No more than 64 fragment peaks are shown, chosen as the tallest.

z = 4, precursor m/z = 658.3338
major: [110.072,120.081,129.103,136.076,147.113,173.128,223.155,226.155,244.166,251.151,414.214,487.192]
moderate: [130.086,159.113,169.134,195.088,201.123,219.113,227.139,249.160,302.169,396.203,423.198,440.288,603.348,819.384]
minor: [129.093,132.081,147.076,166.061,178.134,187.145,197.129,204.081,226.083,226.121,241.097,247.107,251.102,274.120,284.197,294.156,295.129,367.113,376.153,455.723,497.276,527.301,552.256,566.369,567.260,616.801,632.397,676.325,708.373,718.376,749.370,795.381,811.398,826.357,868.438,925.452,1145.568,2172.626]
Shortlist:
1. YLHIC[Carbamidomethyl]ANETIHGVEFKDYPVPK (prob. 90%)
Modified residues: carbamidomethylation on C5; Formula: C121H180N30O34S; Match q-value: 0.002; Measured neutral mass: 2629.306 Da; Residues whose order the peaks leave open: Y1-H3, C5-I10, H11-E14, F15-K16, P19-V20
What each peak is:
H immonium 110.072
F immonium 120.081
y1-H2O 129.103
y1-NH3 130.086
Y immonium 136.076
y1 147.113
int PV-CO 169.134
int HG 195.088
int PV 197.129
int LH-CO 223.155
y2-H2O 226.155
y2-NH3 227.139
y2 244.166
a2 249.160
int LH 251.151
int HGV 294.156
int DYP 376.153
b3-H2O 396.203
b3 414.214
int HGVE 423.198
y4 440.288
y8++ 497.276
b4 527.301
y5 603.348
y12++ 708.373
y6 718.376
b14++ 819.384

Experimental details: Species sampled: Arabidopsis thaliana. The sample: material: seedlings, 3 days old; strain: Col-0; genotype: pACTIN2::FLAG-eL18y transgenic; extract: anti-FLAG immunoprecipitate; method: in-gel digest, nanoLC-MS/MS Q Exactive. Protease: trypsin. Tandem mass spectra were obtained by HCD.